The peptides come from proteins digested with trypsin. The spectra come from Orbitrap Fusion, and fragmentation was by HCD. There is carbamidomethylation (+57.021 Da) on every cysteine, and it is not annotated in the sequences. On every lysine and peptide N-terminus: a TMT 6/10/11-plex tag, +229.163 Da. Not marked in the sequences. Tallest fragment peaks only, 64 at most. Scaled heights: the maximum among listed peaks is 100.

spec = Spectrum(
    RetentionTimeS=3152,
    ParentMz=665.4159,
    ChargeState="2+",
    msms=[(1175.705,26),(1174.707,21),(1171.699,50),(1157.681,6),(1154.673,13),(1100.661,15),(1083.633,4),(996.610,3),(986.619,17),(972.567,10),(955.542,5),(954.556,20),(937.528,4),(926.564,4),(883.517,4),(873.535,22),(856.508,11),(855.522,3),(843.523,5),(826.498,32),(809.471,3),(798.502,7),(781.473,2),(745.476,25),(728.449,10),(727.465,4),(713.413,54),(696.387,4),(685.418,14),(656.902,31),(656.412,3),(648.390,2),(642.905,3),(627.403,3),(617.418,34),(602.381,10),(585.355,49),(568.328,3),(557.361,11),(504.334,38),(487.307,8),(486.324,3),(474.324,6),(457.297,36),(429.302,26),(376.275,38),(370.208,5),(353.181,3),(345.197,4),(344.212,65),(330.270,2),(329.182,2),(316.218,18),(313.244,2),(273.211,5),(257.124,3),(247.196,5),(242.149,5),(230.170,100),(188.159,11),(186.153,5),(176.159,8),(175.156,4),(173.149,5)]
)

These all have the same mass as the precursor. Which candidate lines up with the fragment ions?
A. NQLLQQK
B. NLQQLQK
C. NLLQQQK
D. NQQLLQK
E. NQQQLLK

Chosen: B (NLQQLQK). Counting the matched b and y ions gives 8 for A, 12 for B, 8 for C, 8 for D and 4 for E.

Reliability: 0.99
Fragment matches: intact tag at 230.170, LQ internal at 242.149, QQ internal at 257.124, a1 at 316.218, b1 at 344.212, LQQ internal at 370.208, y1 at 376.275, a2 at 429.302, b2 at 457.297, y2-H2O at 486.324, y2-NH3 at 487.307, y2 at 504.334, a3 at 557.361, b3-NH3 at 568.328, b3 at 585.355, y3 at 617.418, parent-H2O++ at 656.412, parent-NH3++ at 656.902, a4 at 685.418, b4-NH3 at 696.387, b4 at 713.413, y4-H2O at 727.465, y4-NH3 at 728.449, y4 at 745.476, a5 at 798.502, b5-NH3 at 809.471, b5 at 826.498, y5-NH3 at 856.508, y5 at 873.535, a6 at 926.564, b6-NH3 at 937.528, b6 at 954.556, y6 at 986.619